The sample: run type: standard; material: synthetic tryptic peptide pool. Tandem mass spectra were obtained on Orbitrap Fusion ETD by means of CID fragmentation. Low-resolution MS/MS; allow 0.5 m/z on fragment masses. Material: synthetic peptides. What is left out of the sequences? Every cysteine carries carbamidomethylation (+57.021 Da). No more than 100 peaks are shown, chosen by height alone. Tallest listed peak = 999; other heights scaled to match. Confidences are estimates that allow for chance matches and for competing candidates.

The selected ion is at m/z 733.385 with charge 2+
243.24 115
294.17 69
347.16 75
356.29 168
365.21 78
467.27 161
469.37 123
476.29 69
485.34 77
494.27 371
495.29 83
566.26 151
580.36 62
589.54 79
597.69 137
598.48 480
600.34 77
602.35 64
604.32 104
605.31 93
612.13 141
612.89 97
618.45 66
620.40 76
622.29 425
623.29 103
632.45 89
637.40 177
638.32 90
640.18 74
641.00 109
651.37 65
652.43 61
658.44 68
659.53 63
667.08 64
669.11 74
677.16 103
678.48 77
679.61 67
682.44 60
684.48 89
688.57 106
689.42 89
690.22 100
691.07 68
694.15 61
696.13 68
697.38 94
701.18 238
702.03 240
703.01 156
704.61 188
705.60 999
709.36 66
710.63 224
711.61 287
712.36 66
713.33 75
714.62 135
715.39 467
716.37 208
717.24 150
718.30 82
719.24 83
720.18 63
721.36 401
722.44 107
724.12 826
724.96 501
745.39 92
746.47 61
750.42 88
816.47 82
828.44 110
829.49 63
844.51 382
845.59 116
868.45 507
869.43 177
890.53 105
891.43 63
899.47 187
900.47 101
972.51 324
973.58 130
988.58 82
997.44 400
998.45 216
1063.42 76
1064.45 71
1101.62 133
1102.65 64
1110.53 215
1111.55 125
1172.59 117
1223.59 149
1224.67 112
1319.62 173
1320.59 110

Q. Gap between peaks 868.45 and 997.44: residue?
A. For a gap of 128.99, the match is glutamate (E), with residue mass 129.04.

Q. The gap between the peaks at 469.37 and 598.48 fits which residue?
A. The observed gap, 129.11, agrees with the residue mass of glutamate (E), 129.04.

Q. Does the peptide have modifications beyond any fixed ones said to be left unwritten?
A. Yes, list oxidation on M11.

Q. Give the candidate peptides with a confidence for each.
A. LEILEFVQEAM(+15.99)K [99%]

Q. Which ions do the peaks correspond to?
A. y2 294.17, y3 365.21, y4 494.27, y5 622.29, y6 721.36, y7 868.45, y8 997.44, y9 1110.53, y10 1223.59, b2 243.24, b3 356.29, b4 469.37, b5 598.48, b6 745.39, b7 844.51, b8 972.51, b9 1101.62, b10 1172.59, b11 1319.62, y3-H2O 347.16, y4-H2O 476.29, y5-H2O 604.32, b5-H2O 580.36, a7 816.47, precursor-H2O++ 724.12, y4 M+1 495.29, y5 M+1 623.29, y6 M+1 722.44, b7 M+1 845.59, y7 M+1 869.43, b8 M+1 973.58, y8 M+1 998.45, b9 M+1 1102.65, y9 M+1 1111.55, y10 M+1 1224.67, b11 M+1 1320.59